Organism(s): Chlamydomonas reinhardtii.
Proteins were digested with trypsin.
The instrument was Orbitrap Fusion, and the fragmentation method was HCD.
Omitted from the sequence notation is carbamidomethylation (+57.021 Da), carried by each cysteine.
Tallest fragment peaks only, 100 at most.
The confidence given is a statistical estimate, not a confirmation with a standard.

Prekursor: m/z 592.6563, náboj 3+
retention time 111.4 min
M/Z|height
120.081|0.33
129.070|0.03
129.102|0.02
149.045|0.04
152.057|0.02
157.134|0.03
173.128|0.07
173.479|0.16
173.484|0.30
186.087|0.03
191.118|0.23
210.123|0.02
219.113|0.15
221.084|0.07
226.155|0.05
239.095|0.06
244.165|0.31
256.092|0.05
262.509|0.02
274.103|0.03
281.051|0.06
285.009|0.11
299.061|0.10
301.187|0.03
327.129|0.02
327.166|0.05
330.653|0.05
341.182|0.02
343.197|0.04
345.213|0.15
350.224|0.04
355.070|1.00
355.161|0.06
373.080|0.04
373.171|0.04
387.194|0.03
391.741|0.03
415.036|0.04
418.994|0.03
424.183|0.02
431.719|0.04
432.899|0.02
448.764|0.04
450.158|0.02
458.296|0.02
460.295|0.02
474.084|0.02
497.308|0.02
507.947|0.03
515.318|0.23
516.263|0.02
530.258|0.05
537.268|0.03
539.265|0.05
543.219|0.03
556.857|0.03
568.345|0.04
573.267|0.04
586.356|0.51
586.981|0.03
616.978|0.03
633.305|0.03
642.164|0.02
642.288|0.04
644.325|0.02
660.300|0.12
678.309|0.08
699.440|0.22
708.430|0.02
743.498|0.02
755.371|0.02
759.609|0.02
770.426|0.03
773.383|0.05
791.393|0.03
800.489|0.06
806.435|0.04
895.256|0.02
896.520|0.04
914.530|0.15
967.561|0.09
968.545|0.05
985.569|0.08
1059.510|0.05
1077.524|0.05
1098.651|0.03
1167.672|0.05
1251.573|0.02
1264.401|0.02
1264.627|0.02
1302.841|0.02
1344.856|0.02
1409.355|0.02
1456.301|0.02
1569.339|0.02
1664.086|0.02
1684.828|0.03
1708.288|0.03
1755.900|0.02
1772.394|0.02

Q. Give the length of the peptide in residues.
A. It has 18 residues.

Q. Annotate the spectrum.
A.
120.081 → immonium F
129.102 → y1-H2O
186.087 → int(AN)
191.118 → a2
219.113 → b2
226.155 → y2-H2O
244.165 → y2
256.092 → int(N[+0.9840]GT-H2O)
274.103 → int(N[+0.9840]GT)
343.197 → int(TLAG)
345.213 → y3
350.224 → y7++
373.171 → int(N[+0.9840]GTV)
391.741 → y8-H2O++
448.764 → y9-H2O++
458.296 → y4
497.308 → y5-H2O
515.318 → y5
568.345 → y6-H2O
573.267 → b6-H2O
586.356 → y6
586.981 → parent-NH3+++
660.300 → b7-H2O
678.309 → b7
699.440 → y7
770.426 → y16-H2O++
773.383 → b8-H2O
791.393 → b8
800.489 → y8
806.435 → y17-NH3++
896.520 → y9-H2O
914.530 → y9
967.561 → y10-H2O
968.545 → y10-NH3
985.569 → y10
1059.510 → b11-H2O
1077.524 → b11
1098.651 → y11
1167.672 → y12-H2O

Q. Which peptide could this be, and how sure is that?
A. FAN[+0.9840]GTVSIANTLAGLTPK
ID confidence: 95%

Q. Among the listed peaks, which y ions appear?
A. y2, y3, y4, y5, y6, y7, y8, y9, y10 and y11.

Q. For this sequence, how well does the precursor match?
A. Calc. m/z 592.6561, error +0.3 ppm.

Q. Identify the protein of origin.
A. Phosphoglycerate kinase (CHLRE_11g467770v5, A8JC04), residues 393 to 410.

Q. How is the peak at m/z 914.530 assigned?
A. The ion y9 accounts for m/z 914.530: the last 9 residues (NTLAGLTPK), charge 1+.